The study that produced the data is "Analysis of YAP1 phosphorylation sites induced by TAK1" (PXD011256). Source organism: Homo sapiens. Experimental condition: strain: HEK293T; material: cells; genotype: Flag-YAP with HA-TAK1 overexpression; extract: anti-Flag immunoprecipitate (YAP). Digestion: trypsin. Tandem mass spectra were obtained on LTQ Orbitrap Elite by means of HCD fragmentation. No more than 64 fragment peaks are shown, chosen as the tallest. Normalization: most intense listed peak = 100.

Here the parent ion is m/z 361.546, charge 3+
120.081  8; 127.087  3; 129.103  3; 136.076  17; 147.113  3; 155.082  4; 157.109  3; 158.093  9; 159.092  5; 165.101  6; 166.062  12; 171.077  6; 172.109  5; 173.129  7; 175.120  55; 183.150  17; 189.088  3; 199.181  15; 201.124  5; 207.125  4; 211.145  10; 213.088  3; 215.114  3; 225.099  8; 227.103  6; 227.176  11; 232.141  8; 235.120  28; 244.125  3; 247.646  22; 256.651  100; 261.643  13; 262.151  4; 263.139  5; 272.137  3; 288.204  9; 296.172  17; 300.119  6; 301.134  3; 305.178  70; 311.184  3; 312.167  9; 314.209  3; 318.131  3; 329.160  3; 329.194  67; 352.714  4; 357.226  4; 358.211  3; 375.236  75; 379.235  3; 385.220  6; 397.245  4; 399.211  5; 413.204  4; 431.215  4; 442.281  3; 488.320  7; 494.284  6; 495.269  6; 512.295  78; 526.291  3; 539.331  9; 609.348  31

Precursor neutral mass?
From (m/z − 1.00728) × 3 we get 1081.616 Da.

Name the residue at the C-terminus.
Arginine, i.e. R.

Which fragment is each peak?
175.120 [y1]; 232.141 [y2]; 329.194 [y3]; 165.101 [y3++]; 442.281 [y4]; 539.331 [y5]; 227.176 [b2]; 314.209 [b3]; 157.109 [y1-H2O]; 158.093 [y1-NH3]; 215.114 [y2-NH3]; 311.184 [y3-H2O]; 312.167 [y3-NH3]; 397.245 [b4-H2O]; 526.291 [b5-H2O]; 199.181 [a2]; 300.119 [int. STE-H2O]; 318.131 [int. STE]; 431.215 [int. ISTE]

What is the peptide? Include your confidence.
IISTEPLPGR
Conf.: near certain
Other possibilities: nothing close

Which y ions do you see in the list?
y1, y2, y3, y4 and y5.